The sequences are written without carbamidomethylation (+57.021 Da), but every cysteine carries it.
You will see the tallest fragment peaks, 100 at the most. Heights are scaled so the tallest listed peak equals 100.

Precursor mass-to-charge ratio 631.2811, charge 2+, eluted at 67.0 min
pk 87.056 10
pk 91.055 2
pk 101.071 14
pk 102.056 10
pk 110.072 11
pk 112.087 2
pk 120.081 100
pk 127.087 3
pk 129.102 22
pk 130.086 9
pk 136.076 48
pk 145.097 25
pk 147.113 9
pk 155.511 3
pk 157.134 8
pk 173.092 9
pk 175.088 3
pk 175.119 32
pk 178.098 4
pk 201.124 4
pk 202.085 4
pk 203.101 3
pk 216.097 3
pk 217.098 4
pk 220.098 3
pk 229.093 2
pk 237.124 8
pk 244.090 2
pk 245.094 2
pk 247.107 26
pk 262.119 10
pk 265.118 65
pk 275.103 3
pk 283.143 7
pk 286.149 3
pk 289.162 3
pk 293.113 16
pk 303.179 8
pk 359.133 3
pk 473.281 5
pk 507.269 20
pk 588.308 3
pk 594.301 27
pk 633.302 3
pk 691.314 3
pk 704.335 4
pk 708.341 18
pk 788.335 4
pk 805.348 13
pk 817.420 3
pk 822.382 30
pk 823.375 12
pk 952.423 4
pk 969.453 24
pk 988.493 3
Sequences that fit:
1. EYFNNSGFQR (prob. 0.99)
Mods: none
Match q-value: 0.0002
Precursor neutral mass: 1260.548 Da
Order not shown by the fragments: E1-Y2, G7-F8
Matched peaks:
imm. F	120.081
a2	265.118
imm. Y	136.076
y1	175.119
y7	822.382
y5	594.301
y8	969.453
y4	507.269
y6	708.341
b2	293.113
imm. Q	101.071
y7-NH3	805.348
imm. N	87.056
a1	102.056
int(FN)	262.119
y2	303.179
y8-NH3	952.423
y6-NH3	691.314
y2-NH3	286.149
b2-H2O	275.103
int(NN)	229.093
imm. R-NH3	112.087

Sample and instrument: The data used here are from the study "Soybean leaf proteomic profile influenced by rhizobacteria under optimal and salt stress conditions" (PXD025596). The biological material was derived from Glycine max. Conditions of this sample: material: leaf; setting: growth chamber, vermiculite; time: 28 days after planting. For digestion, trypsin was used. Tandem mass spectra were obtained on Q Exactive HF.